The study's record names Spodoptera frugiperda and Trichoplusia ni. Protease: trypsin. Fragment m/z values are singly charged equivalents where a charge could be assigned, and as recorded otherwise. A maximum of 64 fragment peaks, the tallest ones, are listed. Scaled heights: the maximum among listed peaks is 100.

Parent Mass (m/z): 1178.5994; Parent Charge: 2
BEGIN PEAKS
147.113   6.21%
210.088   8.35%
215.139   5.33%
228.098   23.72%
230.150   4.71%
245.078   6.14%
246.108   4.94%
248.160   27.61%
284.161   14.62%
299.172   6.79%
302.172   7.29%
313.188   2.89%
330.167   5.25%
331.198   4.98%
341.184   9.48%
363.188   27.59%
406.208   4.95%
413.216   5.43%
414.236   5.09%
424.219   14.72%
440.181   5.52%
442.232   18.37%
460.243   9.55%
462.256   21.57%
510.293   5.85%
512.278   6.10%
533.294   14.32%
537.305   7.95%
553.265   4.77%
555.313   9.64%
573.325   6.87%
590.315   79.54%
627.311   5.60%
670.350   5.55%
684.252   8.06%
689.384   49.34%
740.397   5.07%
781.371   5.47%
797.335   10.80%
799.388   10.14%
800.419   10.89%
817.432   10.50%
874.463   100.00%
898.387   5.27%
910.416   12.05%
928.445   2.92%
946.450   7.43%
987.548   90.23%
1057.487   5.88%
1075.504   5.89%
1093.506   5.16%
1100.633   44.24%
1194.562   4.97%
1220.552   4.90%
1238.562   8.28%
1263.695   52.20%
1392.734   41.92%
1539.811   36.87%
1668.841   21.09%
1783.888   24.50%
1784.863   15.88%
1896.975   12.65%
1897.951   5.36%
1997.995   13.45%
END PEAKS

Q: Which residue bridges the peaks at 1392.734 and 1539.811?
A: The interval measures 147.077 and matches phenylalanine (F), residue mass 147.068.

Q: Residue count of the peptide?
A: Its length is 22 residues.

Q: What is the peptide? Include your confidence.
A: GTSLTLDEFEYILGQVGAVDTK
How sure: 99%

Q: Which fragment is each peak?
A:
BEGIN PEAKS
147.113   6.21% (y1)
210.088   8.35% (?)
215.139   5.33% (LT internal)
228.098   23.72% (b3-H2O)
230.150   4.71% (y2-H2O)
245.078   6.14% (DE internal)
246.108   4.94% (b3)
248.160   27.61% (y2)
284.161   14.62% (TSL-H2O internal)
299.172   6.79% (LGQ internal)
302.172   7.29% (TSL internal)
313.188   2.89% (?)
330.167   5.25% (TLD internal)
331.198   4.98% (?)
341.184   9.48% (b4-H2O)
363.188   27.59% (y3)
406.208   4.95% (?)
413.216   5.43% (?)
414.236   5.09% (?)
424.219   14.72% (?)
440.181   5.52% (FEY internal)
442.232   18.37% (b5-H2O)
460.243   9.55% (b5)
462.256   21.57% (y4)
510.293   5.85% (?)
512.278   6.10% (?)
533.294   14.32% (y5)
537.305   7.95% (?)
553.265   4.77% (FEYI internal)
555.313   9.64% (b6-H2O)
573.325   6.87% (b6)
590.315   79.54% (y6)
627.311   5.60% (?)
670.350   5.55% (?)
684.252   8.06% (?)
689.384   49.34% (y7)
740.397   5.07% (?)
781.371   5.47% (?)
797.335   10.80% (?)
799.388   10.14% (b8-H2O)
800.419   10.89% (y8-NH3)
817.432   10.50% (?)
874.463   100.00% (y9)
898.387   5.27% (?)
910.416   12.05% (?)
928.445   2.92% (?)
946.450   7.43% (b9-H2O)
987.548   90.23% (y10)
1057.487   5.88% (?)
1075.504   5.89% (b10-H2O)
1093.506   5.16% (b10)
1100.633   44.24% (y11)
1194.562   4.97% (?)
1220.552   4.90% (?)
1238.562   8.28% (b11-H2O)
1263.695   52.20% (y12)
1392.734   41.92% (y13)
1539.811   36.87% (y14)
1668.841   21.09% (y15)
1783.888   24.50% (y16)
1784.863   15.88% (?)
1896.975   12.65% (y17)
1897.951   5.36% (?)
1997.995   13.45% (y18)
END PEAKS

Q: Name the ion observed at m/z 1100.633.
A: What appears at m/z 1100.633 is y11, namely the last 11 residues (ILGQVGAVDTK), charge 1+.

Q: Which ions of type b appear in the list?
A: b3, b5, b6 and b10.

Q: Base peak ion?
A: m/z 874.463 is labelled y9, which refers to the last 9 residues (GQVGAVDTK), charge 1+.

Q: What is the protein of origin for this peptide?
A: Viral IAP-associated factor homolog (LOC113504833, A0A7E5WSG6, Trichoplusia ni), residues 186 to 207.